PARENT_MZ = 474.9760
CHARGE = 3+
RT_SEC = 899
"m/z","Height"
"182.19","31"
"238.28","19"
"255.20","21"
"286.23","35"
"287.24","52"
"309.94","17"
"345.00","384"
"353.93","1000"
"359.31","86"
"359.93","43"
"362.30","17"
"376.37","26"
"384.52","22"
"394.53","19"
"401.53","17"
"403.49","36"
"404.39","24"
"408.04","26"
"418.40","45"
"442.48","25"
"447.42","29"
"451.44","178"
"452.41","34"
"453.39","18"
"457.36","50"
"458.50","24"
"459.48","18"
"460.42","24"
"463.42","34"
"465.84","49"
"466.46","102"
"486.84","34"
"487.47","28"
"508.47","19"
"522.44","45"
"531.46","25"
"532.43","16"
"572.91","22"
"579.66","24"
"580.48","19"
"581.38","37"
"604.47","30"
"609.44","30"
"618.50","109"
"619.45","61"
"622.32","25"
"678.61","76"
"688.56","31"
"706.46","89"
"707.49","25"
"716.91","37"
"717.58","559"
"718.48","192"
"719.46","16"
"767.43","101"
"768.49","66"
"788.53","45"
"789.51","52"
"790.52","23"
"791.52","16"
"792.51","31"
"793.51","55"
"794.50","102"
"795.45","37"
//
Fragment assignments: 451.44: y1; 522.44: y2; 609.44: y3; 706.46: y4; 353.93: y4(2+); 403.49: y5(2+); 418.40: b1; 618.50: b3; 717.58: b4; 359.31: b4(2+); 486.84: b7(2+); 345.00: y4-H2O(2+); 452.41: y1 iso1; 707.49: y4 iso1; 718.48: b4 iso1
Match: [+304.2071]-ITVVPSAK[+304.2071] [near certain, 99%]
Calculated mass: 1421.9103 Da
Precursor error: -2.9 ppm
Explained intensity: 62%
Bonds covered: 6 of 7
From protein: GTP-binding protein 4 (GTPBP4, Q9BZE4)
Residues: 9-16
Measured neutral mass: 1421.906 Da

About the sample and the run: Species sampled: Homo sapiens. Conditions of this sample: strain: HEK293T; material: cultured cells; extract: AHA-labelled newly synthesized proteins, streptavidin enrichment. Enzyme: trypsin. Note that the data were acquired on Orbitrap Fusion Lumos with CID fragmentation. Fragment m/z values are accurate only to about 0.5.